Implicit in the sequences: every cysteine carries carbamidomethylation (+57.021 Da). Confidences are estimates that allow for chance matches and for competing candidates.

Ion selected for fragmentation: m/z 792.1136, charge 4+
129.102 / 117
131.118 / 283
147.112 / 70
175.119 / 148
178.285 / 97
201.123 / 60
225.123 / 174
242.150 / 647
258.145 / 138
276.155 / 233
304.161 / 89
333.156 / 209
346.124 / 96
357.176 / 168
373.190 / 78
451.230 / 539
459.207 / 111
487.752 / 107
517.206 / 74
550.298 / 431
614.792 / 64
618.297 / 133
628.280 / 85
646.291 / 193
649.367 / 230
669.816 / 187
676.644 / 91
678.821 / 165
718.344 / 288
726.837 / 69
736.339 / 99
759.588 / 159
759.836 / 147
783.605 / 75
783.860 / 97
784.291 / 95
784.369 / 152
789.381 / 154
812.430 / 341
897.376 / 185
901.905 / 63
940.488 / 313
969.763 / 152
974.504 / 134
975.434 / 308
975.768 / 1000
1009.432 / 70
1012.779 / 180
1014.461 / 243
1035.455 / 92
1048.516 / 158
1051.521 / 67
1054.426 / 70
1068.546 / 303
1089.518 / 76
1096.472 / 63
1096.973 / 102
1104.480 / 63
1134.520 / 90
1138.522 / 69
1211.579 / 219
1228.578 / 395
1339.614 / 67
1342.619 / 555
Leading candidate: LQN[+0.9840]GDLDHMIPQHCSSELDGKAPMVDEK 0.90
Mods: deamidation on N3; Intensity explained: 36%; Bond coverage: 10 of 27; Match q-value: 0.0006; From protein: Metal cation symporter ZIP14 (SLC39A14, Q15043); Position in protein: 277-304; Protein's organism: Homo sapiens; Measured neutral mass: 3164.425 Da; Order not shown by the fragments: L1-Q2, G4-I10, P11-Q12, H13-L18, G20-K21, P23-D26
Annotated peaks:
129.102 / 117 "y1-H2O"
131.118 / 283 "unassigned"
147.112 / 70 "y1"
175.119 / 148 "unassigned"
178.285 / 97 "unassigned"
201.123 / 60 "unassigned"
225.123 / 174 "b2-NH3"
242.150 / 647 "b2"
258.145 / 138 "y2-H2O"
276.155 / 233 "y2"
304.161 / 89 "unassigned"
333.156 / 209 "unassigned"
346.124 / 96 "unassigned"
357.176 / 168 "b3"
373.190 / 78 "unassigned"
451.230 / 539 "unassigned"
459.207 / 111 "unassigned"
487.752 / 107 "y9++"
517.206 / 74 "unassigned"
550.298 / 431 "unassigned"
614.792 / 64 "unassigned"
618.297 / 133 "unassigned"
628.280 / 85 "unassigned"
646.291 / 193 "unassigned"
649.367 / 230 "unassigned"
669.816 / 187 "unassigned"
676.644 / 91 "y18+++"
678.821 / 165 "unassigned"
718.344 / 288 "y6"
726.837 / 69 "unassigned"
736.339 / 99 "unassigned"
759.588 / 159 "unassigned"
759.836 / 147 "unassigned"
783.605 / 75 "unassigned"
783.860 / 97 "unassigned"
784.291 / 95 "unassigned"
784.369 / 152 "unassigned"
789.381 / 154 "y7"
812.430 / 341 "unassigned"
897.376 / 185 "unassigned"
901.905 / 63 "y16++"
940.488 / 313 "unassigned"
969.763 / 152 "unassigned"
974.504 / 134 "y9"
975.434 / 308 "y26+++"
975.768 / 1000 "y26+++ M+1"
1009.432 / 70 "unassigned"
1012.779 / 180 "unassigned"
1014.461 / 243 "y18++"
1035.455 / 92 "unassigned"
1048.516 / 158 "unassigned"
1051.521 / 67 "unassigned"
1054.426 / 70 "unassigned"
1068.546 / 303 "unassigned"
1089.518 / 76 "y10"
1096.472 / 63 "b19++"
1096.973 / 102 "b19++ M+1"
1104.480 / 63 "unassigned"
1134.520 / 90 "unassigned"
1138.522 / 69 "b10"
1211.579 / 219 "unassigned"
1228.578 / 395 "unassigned"
1339.614 / 67 "unassigned"
1342.619 / 555 "unassigned"

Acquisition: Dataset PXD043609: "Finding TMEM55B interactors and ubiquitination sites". The sample originates from Homo sapiens. Recorded for this sample: strain: U2OS; material: cells; genotype: overexpression of TMEM55B-GFP; extract: GFP immunoprecipitation, gel bands. The protease used was trypsin. Spectra were recorded on Orbitrap Fusion Lumos using HCD fragmentation.